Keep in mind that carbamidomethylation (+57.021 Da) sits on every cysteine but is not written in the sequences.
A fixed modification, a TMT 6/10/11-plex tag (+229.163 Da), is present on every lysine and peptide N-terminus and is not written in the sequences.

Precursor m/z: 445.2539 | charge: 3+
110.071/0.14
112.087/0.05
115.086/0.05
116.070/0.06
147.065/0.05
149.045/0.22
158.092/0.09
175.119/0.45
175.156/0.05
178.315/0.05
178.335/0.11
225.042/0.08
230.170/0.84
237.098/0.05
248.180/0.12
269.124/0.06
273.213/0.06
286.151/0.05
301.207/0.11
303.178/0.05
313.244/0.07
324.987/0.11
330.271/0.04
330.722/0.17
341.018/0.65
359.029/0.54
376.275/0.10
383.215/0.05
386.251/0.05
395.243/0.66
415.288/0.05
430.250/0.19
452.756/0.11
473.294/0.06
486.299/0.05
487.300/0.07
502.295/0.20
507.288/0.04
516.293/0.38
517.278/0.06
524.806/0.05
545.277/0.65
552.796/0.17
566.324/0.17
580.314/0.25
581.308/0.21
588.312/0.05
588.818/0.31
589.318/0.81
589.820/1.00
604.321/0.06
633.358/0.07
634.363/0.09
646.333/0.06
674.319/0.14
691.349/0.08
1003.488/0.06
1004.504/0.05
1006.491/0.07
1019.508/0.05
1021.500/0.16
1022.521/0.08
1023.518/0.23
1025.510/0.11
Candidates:
- AEDEKQR (near certain)
Mods: only the fixed ones | Chemical formula: C50[13C]8H98N14[15N]2O19 | Precursor error: -0.3 ppm | Share of listed intensity explained: 36% | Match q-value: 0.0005 | Protein: Heat shock cognate 71 kDa protein (HSPA8, P11142) | Position in protein: 527-533 | Taxon: Homo sapiens
Ion assignments: 230.170 tag ion, 395.243 y4^2, 545.277 b3, 175.119 y1, 516.293 b5^2, 430.250 b2, 330.722 y3^2, 674.319 b4, 452.756 y5^2, 301.207 b1, 158.092 y1-NH3, 517.278 y6^2, 273.213 a1, 112.087 Imm-R-NH3, 303.178 y2, 286.151 y2-NH3, 507.288 b5-H2O^2

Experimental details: Taxonomy: Homo sapiens. Conditions of this sample: material: cultured cells. Digestion enzyme: trypsin. Setup: Orbitrap Fusion Lumos, HCD.